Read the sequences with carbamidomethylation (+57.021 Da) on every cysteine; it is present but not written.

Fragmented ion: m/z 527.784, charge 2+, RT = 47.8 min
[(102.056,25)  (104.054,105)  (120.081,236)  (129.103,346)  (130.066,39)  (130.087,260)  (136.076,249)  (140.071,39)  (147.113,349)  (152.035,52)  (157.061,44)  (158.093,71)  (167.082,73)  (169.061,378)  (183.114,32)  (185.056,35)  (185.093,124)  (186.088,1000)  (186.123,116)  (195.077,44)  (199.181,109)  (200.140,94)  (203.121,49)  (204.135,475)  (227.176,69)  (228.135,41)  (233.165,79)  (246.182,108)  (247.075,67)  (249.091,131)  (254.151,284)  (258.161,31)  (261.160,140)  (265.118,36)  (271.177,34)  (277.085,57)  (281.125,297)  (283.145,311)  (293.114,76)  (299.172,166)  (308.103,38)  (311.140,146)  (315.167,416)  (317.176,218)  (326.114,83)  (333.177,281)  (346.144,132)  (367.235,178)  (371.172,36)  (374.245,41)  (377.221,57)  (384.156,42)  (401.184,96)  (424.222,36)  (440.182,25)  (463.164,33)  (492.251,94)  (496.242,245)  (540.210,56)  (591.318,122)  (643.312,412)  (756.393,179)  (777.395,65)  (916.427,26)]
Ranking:
* ANLIFYEGK (prob. 99%)
Mods: none; Theoretical neutral mass: 1053.5495 Da; Matched intensity: 69%; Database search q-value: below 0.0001; Observed mass: 1053.553 Da; Order taken from the database: A1-N2
Ions assigned: 147.11 y1, 204.14 y2, 333.18 y3, 496.24 y4, 643.31 y5, 756.39 y6, 186.09 b2, 299.17 b3, 129.10 y1-18, 130.09 y1-17, 186.12 y2-18, 315.17 y3-18, 169.06 b2-17, 158.09 a2, 271.18 a3, 199.18 int(LI-28), 200.14 int(NL-28), 227.18 int(LI), 228.14 int(NL), 233.17 int(IF-28), 261.16 int(IF), 265.12 int(YE-28), 283.15 int(FY-28), 293.11 int(YE), 311.14 int(FY), 374.25 int(LIF), 424.22 int(IFY), 440.18 int(FYE), 102.06 imm E, 120.08 imm F, 136.08 imm Y
Further peaks fit a co-eluting peptide: M[+15.9949]EWVDMVK, charge 2, m/z 527.24; its peaks: 246.18 y2, 277.09 b2, 377.22 y3, 463.16 b3, 492.25 y4, 591.32 y5, 777.40 y6

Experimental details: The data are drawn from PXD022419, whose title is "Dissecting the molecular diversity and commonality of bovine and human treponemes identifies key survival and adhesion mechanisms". The sample: material: cell pellet. The protease used was trypsin. The instrument was Q Exactive.